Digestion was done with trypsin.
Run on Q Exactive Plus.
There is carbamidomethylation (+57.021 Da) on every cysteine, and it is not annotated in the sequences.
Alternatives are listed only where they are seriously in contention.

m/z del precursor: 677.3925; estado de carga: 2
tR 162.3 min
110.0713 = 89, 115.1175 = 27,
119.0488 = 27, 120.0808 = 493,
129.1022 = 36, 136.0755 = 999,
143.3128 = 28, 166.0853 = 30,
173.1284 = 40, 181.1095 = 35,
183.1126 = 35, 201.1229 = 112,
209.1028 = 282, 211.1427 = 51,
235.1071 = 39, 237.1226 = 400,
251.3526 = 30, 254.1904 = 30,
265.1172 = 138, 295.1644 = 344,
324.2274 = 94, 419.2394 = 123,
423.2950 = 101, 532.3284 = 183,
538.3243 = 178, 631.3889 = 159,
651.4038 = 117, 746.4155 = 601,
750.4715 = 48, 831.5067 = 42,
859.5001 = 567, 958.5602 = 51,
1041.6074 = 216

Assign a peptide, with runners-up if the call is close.
AHPLLVDIVTYL
Confidence in the match: 99%

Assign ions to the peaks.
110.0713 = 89 imm(H), 115.1175 = 27 none,
119.0488 = 27 none, 120.0808 = 493 none,
129.1022 = 36 none, 136.0755 = 999 imm(Y),
143.3128 = 28 none, 166.0853 = 30 none,
173.1284 = 40 int VT-CO, 181.1095 = 35 a_2,
183.1126 = 35 int VT-H2O, 201.1229 = 112 int VT,
209.1028 = 282 b_2, 211.1427 = 51 int PL,
235.1071 = 39 none, 237.1226 = 400 int TY-CO,
251.3526 = 30 none, 254.1904 = 30 none,
265.1172 = 138 int TY, 295.1644 = 344 y_2,
324.2274 = 94 int PLL, 419.2394 = 123 b_4,
423.2950 = 101 int PLLV, 532.3284 = 183 b_5,
538.3243 = 178 int PLLVD, 631.3889 = 159 b_6,
651.4038 = 117 int PLLVDI, 746.4155 = 601 b_7,
750.4715 = 48 none, 831.5067 = 42 a_8,
859.5001 = 567 b_8, 958.5602 = 51 b_9,
1041.6074 = 216 b_10-H2O